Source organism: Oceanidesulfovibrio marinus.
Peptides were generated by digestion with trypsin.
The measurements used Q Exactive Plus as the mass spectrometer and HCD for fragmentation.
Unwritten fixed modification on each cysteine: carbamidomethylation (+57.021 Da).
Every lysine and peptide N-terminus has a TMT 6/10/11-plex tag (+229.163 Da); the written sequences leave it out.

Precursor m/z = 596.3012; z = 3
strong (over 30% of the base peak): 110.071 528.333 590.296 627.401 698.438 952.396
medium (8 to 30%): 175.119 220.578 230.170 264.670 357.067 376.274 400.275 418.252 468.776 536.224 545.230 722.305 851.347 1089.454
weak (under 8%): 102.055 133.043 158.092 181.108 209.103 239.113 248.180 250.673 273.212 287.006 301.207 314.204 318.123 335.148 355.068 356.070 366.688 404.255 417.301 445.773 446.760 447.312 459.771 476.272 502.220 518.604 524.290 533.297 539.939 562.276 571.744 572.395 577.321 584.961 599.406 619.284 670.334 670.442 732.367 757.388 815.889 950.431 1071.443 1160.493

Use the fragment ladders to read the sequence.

Precursor m/z 596.3012 at 3+ works out to 1785.882 Da neutral mass.

y ladder, starting at 19.018 for water plus a proton, read from the C-terminus:
y1 175.119: +156.101 = R
y2 335.148: +160.029 = C(+57.02)
y4 562.276: +227.128 = tentatively A + R, or L/I + N, or Q + V, order unknown
y5 722.305: +160.029 = C(+57.02)
y6 851.347: +129.042 = E
y7 952.396: +101.049 = T
y8 1089.454: +137.058 = H
y9 1160.493: +71.039 = A
Whole peptide (MH+) minus the last y ion: 626.40 = a gap of unknown composition

Reading from the N-terminal end, the b series starts at a proton (1.007):
b1 301.207: +300.200 = A with the terminal +229.16
b2 400.275: +99.068 = V
b3 528.333: +128.058 = Q
b4 627.401: +99.068 = V
b5 698.438: +71.037 = A

Combined: AVQVAHTEC[227.128]CR. These steps give only the mass of each gap.

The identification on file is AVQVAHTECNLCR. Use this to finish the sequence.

NL accounts for the 227.128 gap (calc. 227.127).
Its calculated mass is 1785.882 Da, and the precursor gives 1785.882.

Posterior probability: 0.99
Peak labels: y1 175.119, y2 335.148, y4 562.276, y5 722.305, y6 851.347, y7 952.396, y8 1089.454, y8^2 545.230, y9 1160.493, b1 301.207, b2 400.275, b3 528.333, b4 627.401, b5 698.438, b6^2 418.252, b7^2 468.776, b8^2 533.297, b10^2 670.334, y1-NH3 158.092, y2-NH3 318.123, y8-H2O 1071.443, y8-H2O^2 536.224, y9-H2O^2 571.744, b7-H2O^2 459.771, b8-H2O^2 524.290, a1 273.212, a4 599.406, a5 670.442, p-H2O^3 590.296, int(AH-CO) 181.108, int(AH) 209.103, int(HT) 239.113, imm(E) 102.055, imm(H) 110.071, imm(C(cam)) 133.043, intact tag 230.170